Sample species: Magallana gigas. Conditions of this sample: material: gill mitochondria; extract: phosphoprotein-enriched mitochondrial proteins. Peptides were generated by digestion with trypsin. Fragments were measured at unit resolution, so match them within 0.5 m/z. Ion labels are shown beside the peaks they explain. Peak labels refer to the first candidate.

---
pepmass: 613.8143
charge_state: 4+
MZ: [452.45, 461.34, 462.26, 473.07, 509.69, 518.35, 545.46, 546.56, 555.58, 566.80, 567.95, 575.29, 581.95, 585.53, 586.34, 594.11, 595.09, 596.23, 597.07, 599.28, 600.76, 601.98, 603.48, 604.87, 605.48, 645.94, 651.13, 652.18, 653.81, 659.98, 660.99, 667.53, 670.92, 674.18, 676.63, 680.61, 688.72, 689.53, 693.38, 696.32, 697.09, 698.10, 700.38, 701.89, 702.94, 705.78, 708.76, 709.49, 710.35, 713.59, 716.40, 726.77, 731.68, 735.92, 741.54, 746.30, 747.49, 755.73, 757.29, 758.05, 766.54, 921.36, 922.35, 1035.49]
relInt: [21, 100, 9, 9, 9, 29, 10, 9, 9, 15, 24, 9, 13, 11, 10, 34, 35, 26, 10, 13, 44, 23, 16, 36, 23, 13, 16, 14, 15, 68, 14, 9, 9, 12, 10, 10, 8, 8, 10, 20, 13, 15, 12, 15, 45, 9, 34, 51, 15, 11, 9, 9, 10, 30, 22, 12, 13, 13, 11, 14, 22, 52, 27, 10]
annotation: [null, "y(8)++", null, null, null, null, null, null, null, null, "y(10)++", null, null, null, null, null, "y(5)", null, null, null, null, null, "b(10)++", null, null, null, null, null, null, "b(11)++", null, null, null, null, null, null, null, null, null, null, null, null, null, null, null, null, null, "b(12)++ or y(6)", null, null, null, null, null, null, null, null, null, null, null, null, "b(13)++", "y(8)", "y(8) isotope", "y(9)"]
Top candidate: DDVFTHLYTLIVNPDNSYVVK
Chance of being right: 99%
PTMs: none | Chemical formula: C113H170N26O35 | Cleavages seen: 5 of 20 | Observed mass: 2451.228 Da | Order not shown by the fragments: D1-L10, P14-N16, S17-K21